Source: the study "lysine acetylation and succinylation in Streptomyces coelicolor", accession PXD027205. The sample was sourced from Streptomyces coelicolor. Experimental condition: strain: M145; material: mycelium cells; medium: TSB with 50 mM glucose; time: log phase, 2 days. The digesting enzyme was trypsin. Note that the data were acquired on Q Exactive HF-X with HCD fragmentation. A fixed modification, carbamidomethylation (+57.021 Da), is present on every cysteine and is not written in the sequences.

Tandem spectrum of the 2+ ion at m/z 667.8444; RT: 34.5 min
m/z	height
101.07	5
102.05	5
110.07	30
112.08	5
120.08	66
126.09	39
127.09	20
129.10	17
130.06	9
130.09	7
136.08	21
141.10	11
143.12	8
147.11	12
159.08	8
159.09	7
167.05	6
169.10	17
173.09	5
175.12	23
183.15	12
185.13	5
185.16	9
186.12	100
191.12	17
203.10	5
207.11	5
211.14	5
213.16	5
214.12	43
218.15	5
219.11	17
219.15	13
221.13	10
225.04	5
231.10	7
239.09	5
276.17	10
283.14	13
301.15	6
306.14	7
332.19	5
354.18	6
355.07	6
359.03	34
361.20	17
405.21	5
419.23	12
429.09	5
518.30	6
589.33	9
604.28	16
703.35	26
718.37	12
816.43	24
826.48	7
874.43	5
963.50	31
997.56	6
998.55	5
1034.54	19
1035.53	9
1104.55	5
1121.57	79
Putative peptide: NVSAFLVNEWR (0.99)
Modified residues: none
Formula: C61H91N17O17
Calculated mass: 1333.6779 Da
Bonds covered: 8 of 10
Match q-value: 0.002
Source protein: Phage tail sheath family protein (SCO4253, Q9L0N8)
Protein positions: 461-471
Observed mass: 1333.674 Da
Order taken from the database: N1-V2, N8-E9
Annotated peaks:
y_1 175.12
y_2 361.20
y_4 604.28
y_5 703.35
y_6 816.43
y_7 963.50
y_8 1034.54
y_9 1121.57
b_2 214.12
b_3 301.15
y_9-NH3 1104.55
b_3-H2O 283.14
b_4-H2O 354.18
a_2 186.12
int(SA) 159.08
int(LV-CO) 185.16
int(AF-CO) 191.12
int(LV) 213.16
int(AF) 219.11
int(SAF) 306.14
int(AFL) 332.19
int(VSAF) 405.21
int(SAFL) 419.23
immonium E 102.05
immonium F 120.08
immonium W 159.09